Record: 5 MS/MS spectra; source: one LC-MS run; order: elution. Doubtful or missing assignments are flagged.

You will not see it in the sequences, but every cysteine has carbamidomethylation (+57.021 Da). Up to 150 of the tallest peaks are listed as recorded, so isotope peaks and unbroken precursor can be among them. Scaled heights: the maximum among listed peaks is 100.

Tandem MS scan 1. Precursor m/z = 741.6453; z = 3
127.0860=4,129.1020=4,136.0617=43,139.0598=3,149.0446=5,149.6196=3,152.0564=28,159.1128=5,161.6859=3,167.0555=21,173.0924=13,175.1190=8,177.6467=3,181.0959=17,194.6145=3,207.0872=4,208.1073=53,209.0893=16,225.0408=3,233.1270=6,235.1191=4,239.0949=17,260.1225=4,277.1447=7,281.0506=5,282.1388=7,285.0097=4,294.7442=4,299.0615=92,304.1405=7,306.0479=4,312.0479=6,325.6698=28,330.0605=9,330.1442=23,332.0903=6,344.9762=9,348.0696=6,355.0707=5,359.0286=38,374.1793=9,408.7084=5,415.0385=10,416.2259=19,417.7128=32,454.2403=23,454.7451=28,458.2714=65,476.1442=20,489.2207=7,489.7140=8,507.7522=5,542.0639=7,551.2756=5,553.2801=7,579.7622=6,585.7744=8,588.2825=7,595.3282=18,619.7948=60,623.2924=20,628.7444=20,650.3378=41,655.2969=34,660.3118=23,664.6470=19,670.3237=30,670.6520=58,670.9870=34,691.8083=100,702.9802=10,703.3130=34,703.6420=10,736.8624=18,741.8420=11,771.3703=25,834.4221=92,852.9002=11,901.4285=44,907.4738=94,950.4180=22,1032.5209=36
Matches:
1. QPPYS[Phospho]PHHS[Phospho]PTPSPHGSPR (prob. 0.95)
Monoisotopic mass: 2221.9096 Da
Protein's organism: Homo sapiens
Peak identities: y1+ 175.1190 | b2-H2O+ 208.1073 | b2-NH3+ 209.0893 | y5++ 277.1447 | y6++ 325.6698 | y8-H2O++ 408.7084 | y4+ 416.2259 | y8++ 417.7128 | y10-H2O++ 507.7522 | y11-H3PO4++ 551.2756 | y5+ 553.2801 | y12-H3PO4++ 619.7948 | y6+ 650.3378 | y14-H3PO4++ 736.8624 | y8+ 834.4221 | y17-H3PO4++ 950.4180 | y10+ 1032.5209

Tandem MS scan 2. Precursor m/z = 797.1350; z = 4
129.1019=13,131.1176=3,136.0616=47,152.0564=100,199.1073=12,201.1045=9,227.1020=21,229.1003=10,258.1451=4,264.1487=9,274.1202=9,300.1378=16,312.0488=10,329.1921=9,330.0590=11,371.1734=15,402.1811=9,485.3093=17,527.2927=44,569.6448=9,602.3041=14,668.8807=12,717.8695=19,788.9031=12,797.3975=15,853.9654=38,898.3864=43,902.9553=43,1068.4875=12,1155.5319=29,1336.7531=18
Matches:
1. ARGPEEEEIGSPEPMAAPASASQKLS[Phospho]PLQK (prob. 0.45)
2. ARGPEEEEIGSPEPMAAPAS[Phospho]ASQKLSPLQK (prob. 0.10)
3. ARGPEEEEIGSPEPMAAPASAS[Phospho]QKLSPLQK (prob. 0.05)
4. anything else (prob. 0.40)
Same sequence; the site is what is uncertain.
Peak identities (first sequence): y1-H2O+ 129.1019 | PE-CO internal 199.1073 | PM-CO internal 201.1045 | PE internal 227.1020 | PM internal 229.1003 | y2-NH3+ 258.1451 | MAA internal 274.1202 | PMA internal 300.1378 | PMAA internal 371.1734 | y4+ 485.3093 | y17+++ 602.3041 | y13-H3PO4++ 668.8807 | y13++ 717.8695 | y15++ 788.9031 | y17-H3PO4++ 853.9654 | b8+ 898.3864 | y17++ 902.9553 | b10+ 1068.4875 | b11+ 1155.5319 | y13-H3PO4+ 1336.7531

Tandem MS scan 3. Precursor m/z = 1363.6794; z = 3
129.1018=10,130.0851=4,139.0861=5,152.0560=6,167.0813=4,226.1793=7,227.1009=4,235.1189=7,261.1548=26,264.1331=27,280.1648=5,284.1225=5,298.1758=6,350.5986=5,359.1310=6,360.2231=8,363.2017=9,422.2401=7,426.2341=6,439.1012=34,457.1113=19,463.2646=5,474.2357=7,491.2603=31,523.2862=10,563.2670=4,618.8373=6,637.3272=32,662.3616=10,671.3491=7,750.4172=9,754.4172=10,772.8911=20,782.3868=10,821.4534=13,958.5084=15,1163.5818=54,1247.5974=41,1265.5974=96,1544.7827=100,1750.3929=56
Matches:
1. S[Phospho]PPVQPHTPVTISLGTAPSLQNNQPVEFNHAINYVNK (prob. 0.75)
2. SPPVQPHT[Phospho]PVTISLGTAPSLQNNQPVEFNHAINYVNK (prob. 0.15)
Same sequence; the site is what is uncertain.
Protein's organism: Homo sapiens
Peak identities (first sequence): y1-H2O+ 129.1018 | y1-NH3+ 130.0851 | b2-H3PO4+ 167.0813 | PH internal 235.1189 | y2+ 261.1548 | b3-H3PO4+ 264.1331 | TPV-H2O internal 280.1648 | TPV internal 298.1758 | y3+ 360.2231 | b4-H3PO4+ 363.2017 | PPVQ internal 422.2401 | PSLQ internal 426.2341 | b5-H3PO4+ 491.2603 | y4+ 523.2862 | b12-H3PO4++ 618.8373 | y5+ 637.3272 | b13-H3PO4++ 662.3616 | y6+ 750.4172 | y13++ 772.8911 | y7+ 821.4534 | y8+ 958.5084 | y20++ 1163.5818 | y13+ 1544.7827

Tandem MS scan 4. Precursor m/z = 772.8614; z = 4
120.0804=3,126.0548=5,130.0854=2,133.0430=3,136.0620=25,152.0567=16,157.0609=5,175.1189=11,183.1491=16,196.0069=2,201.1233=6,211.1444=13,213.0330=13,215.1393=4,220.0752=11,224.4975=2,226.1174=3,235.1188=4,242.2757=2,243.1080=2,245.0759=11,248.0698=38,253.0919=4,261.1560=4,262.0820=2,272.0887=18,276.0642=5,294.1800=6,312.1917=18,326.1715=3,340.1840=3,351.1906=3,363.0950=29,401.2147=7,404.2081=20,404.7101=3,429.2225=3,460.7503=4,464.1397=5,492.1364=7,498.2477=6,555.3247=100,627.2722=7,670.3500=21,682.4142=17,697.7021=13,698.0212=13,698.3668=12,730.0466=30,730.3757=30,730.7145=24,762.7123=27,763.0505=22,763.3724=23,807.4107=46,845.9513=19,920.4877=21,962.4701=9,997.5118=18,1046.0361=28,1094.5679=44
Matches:
1. SCDEPLTPPPHS[Phospho]PTSMLQLIHDPVSPR (prob. 0.85)
2. anything else (prob. 0.15)
Monoisotopic mass: 3087.4195 Da
Protein's organism: Homo sapiens
Peak identities: imm C(cam) 133.0430 | y1+ 175.1189 | PL-CO internal 183.1491 | PL internal 211.1444 | LT internal 215.1393 | a2+ 220.0752 | PH internal 235.1188 | DE internal 245.0759 | b2+ 248.0698 | HD internal 253.0919 | CD internal 276.0642 | PLT-H2O internal 294.1800 | PLT internal 312.1917 | EPL internal 340.1840 | b3+ 363.0950 | y7++ 404.2081 | y7++ iso1 404.7101 | PPPH internal 429.2225 | y8++ 460.7503 | b4+ 492.1364 | y5+ 555.3247 | y6+ 670.3500 | y20+++ 762.7123 | y20+++ iso1 763.0505 | y7+ 807.4107 | y15++ 845.9513 | y8+ 920.4877 | y18-H3PO4++ 997.5118 | y19-H3PO4++ 1046.0361 | y20-H3PO4++ 1094.5679

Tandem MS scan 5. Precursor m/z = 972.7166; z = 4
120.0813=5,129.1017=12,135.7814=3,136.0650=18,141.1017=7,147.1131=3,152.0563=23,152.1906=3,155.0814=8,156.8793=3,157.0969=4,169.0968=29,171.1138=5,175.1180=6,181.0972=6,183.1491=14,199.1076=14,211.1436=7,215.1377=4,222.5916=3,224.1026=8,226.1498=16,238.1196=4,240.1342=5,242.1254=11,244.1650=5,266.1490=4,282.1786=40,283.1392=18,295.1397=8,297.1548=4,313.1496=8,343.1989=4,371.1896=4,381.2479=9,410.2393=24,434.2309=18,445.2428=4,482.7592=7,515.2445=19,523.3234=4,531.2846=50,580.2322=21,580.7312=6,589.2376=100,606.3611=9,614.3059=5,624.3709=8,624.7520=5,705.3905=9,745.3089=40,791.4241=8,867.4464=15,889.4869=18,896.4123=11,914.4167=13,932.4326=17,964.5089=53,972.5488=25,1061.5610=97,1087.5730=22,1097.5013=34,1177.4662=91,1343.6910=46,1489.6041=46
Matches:
1. ENSGSSSIGIPIAVPTPSPPTIGPAAPGSAPGSQY[Phospho]GTMTR (prob. 0.60)
2. anything else (prob. 0.40)
Peak identities: y1+ 175.1180 | PAA internal 240.1342 | PIA internal 282.1786 | y5++ 283.1392 | GPAA internal 297.1548 | APGS internal 313.1496 | IGIP internal 381.2479 | y10-H2O++ 580.2322 | y10-H2O++ iso1 580.7312 | y10++ 589.2376 | y11++ 624.7520 | y14++ 745.3089 | b10-H2O+ 914.4167 | b10+ 932.4326 | y22++ 1097.5013 | y10+ 1177.4662 | y14+ 1489.6041

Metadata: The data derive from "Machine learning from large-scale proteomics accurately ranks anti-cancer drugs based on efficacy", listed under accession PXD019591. Species sampled: Homo sapiens. Sample conditions: material: cancer cell line. Digested with trypsin. Mass spectrometer: Q Exactive Plus.